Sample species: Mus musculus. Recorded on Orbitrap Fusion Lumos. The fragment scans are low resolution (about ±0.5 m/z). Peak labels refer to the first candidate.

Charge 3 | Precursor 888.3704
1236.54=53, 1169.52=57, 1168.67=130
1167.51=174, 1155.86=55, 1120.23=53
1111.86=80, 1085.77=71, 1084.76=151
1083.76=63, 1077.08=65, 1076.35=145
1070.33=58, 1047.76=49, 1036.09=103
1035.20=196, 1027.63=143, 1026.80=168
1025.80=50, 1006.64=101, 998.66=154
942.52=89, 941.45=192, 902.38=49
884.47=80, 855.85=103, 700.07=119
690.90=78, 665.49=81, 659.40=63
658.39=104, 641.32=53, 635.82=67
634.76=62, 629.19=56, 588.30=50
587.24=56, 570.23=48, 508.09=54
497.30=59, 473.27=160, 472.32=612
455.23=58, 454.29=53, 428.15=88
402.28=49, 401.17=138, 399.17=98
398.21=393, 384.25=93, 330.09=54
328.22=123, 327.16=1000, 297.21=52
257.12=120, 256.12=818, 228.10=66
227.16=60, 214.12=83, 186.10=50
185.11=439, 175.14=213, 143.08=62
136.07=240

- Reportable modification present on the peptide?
  Yes, the following: phosphorylation on S12 and phosphorylation on S17.

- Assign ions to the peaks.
  175.14 (y1), 401.17 (y3), 472.32 (y4), 587.24 (y5), 658.39 (y6), 884.47 (y8), 941.45 (y9), 1167.51 (y11), 1076.35 (y21++), 143.08 (b2), 214.12 (b3), 665.49 (b16++), 384.25 (y3-NH3), 454.29 (y4-H2O), 641.32 (y6-NH3), 1236.54 (y12-H3PO4), 700.07 (b17-H3PO4++), 855.85 (p-H3PO4+++), 402.28 (y3 isotope), 473.27 (y4 isotope), 942.52 (y9 isotope), 1168.67 (y11 isotope)

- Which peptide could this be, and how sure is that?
  AAAAAVGPGLGS[+79.9663]GPGDS[+79.9663]PEGPEADAPER (prob. 99%)

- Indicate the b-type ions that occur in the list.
  b2, b3 and b16.

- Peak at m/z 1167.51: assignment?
  Ion y11 is the peak at m/z 1167.51: the last 11 residues (PEGPEADAPER), charge 1+.